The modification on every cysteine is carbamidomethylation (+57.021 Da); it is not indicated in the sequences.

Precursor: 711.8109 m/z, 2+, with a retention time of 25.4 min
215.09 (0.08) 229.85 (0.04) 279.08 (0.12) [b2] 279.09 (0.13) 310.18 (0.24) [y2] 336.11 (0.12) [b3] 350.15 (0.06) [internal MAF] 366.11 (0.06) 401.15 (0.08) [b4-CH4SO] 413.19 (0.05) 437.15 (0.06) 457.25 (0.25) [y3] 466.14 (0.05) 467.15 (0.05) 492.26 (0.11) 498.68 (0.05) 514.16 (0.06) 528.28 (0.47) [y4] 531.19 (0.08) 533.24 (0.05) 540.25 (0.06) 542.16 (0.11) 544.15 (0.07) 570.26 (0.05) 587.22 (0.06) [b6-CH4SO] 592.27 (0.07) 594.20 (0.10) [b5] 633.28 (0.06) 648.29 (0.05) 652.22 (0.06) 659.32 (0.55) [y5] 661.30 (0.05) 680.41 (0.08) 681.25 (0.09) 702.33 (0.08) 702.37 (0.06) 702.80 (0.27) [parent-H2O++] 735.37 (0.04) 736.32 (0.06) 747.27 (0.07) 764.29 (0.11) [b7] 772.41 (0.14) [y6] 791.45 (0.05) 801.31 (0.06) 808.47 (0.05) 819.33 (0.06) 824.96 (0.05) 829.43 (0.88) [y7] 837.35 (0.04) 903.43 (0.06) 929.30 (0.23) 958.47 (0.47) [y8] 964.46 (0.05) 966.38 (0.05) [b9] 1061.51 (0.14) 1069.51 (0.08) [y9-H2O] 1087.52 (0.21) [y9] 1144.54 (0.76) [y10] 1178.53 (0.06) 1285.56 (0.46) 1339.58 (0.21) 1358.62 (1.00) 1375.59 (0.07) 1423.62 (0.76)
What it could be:
1. M[Oxidation]MGEEGIMAFYK 0.70
2. MM[Oxidation]GEEGIMAFYK 0.30
Measured neutral mass: 1421.607 Da

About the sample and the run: Digestion: trypsin. These spectra were measured on timsTOF Pro.